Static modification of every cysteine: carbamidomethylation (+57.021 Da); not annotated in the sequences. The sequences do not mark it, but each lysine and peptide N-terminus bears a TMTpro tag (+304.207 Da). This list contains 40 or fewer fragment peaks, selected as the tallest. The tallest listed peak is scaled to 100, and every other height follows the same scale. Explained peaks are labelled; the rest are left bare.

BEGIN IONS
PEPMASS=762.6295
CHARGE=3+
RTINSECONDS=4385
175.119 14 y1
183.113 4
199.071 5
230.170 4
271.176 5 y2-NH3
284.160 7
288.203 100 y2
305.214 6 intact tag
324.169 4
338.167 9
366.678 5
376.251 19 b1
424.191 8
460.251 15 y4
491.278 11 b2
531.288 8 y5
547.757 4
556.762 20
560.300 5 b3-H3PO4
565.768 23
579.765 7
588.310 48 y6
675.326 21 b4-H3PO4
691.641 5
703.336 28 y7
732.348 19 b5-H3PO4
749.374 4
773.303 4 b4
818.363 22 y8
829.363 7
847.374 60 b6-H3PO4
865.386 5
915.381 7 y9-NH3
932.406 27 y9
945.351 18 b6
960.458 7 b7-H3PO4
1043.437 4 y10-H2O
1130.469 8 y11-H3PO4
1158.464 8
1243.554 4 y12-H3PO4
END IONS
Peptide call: ADS[Phospho]DGDLS[Phospho]ENDDGAGDLR, very high, 99%
Modified residues: phosphorylation on S3 and phosphorylation on S8
Bond coverage: 12 of 17
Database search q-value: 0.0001
Order not shown by the fragments: S3-D4, G5-D6, L7-E9, G15-D16

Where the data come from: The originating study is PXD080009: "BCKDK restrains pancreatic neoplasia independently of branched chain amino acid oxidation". The sample was sourced from Mus musculus. Sample details: material: pancreas tissue; extract: phosphopeptide enrichment (Fe-NTA). Digestion: trypsin. MS/MS on Orbitrap Fusion Lumos, fragmentation by HCD.